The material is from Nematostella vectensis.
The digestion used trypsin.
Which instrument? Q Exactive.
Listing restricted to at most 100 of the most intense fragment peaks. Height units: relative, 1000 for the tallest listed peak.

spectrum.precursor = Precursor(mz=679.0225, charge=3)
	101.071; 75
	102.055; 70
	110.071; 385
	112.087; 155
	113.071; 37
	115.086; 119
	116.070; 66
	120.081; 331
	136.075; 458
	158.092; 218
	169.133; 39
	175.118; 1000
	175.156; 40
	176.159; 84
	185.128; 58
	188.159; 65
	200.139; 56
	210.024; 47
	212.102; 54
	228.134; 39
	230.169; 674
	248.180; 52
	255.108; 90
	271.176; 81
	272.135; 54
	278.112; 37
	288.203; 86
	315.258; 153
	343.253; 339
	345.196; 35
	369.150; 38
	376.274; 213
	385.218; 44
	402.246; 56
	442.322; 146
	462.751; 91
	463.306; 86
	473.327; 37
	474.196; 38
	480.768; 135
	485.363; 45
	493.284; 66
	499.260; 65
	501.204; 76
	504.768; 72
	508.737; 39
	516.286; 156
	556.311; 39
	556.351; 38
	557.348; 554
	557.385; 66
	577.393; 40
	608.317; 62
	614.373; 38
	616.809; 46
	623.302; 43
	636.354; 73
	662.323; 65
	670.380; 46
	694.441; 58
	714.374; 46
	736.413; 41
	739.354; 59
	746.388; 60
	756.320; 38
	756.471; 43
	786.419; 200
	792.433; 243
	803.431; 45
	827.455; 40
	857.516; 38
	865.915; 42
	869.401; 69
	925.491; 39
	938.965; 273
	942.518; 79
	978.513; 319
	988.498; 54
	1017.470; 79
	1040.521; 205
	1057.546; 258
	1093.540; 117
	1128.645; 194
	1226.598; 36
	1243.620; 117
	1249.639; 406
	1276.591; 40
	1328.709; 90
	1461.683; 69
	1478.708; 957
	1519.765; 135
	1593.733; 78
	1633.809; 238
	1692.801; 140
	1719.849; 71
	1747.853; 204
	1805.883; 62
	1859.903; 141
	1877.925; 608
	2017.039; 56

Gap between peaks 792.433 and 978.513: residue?
Subtraction gives 186.080, which matches the residue mass of tryptophan (W) (186.079).

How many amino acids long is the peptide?
Residue count: 15.

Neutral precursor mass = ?
Result 2034.046 Da; calc: (m/z − 1.00728) × 3.

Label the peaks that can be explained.
112.087 (imm R-17), 136.075 (imm Y), 158.092 (y_1-17), 175.118 (y_1), 200.139 (int. NL-28), 228.134 (int. NL), 230.169 (intact tag), 271.176 (y_2-17), 272.135 (int. DR), 278.112 (int. YN), 288.203 (y_2), 315.258 (a_1), 343.253 (b_1), 385.218 (y_3-17), 402.246 (y_3), 442.322 (b_2), 499.260 (y_4-17), 516.286 (y_4), 557.348 (b_3), 614.373 (b_4), 616.809 (y_9-17^2), 662.323 (y_5-17), 786.419 (b_6), 792.433 (y_6), 865.915 (b_13-17^2), 925.491 (b_7-17), 942.518 (b_7), 978.513 (y_7), 1040.521 (b_8-17), 1057.546 (b_8), 1093.540 (y_8), 1226.598 (b_9-17), 1243.620 (b_9), 1249.639 (y_9), 1461.683 (y_12-17), 1478.708 (y_12), 1519.765 (b_11), 1593.733 (y_13), 1633.809 (b_12), 1692.801 (y_14), 1719.849 (a_13), 1747.853 (b_13)

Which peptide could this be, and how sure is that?
(tmt)-LVDGGDRDWLYNNLR
Estimated confidence: secure

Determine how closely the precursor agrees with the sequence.
The m/z should be 679.0235 in theory, so the error is -1.4 ppm.

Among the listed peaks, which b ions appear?
b1, b2, b3, b4, b6, b7, b8, b9, b11, b12 and b13.

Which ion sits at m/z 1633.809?
Ion b_12 is the peak at m/z 1633.809: the first 12 residues (LVDGGDRDWLYN), charge 1+.

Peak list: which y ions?
y1, y2, y3, y4, y6, y7, y8, y9, y12, y13 and y14.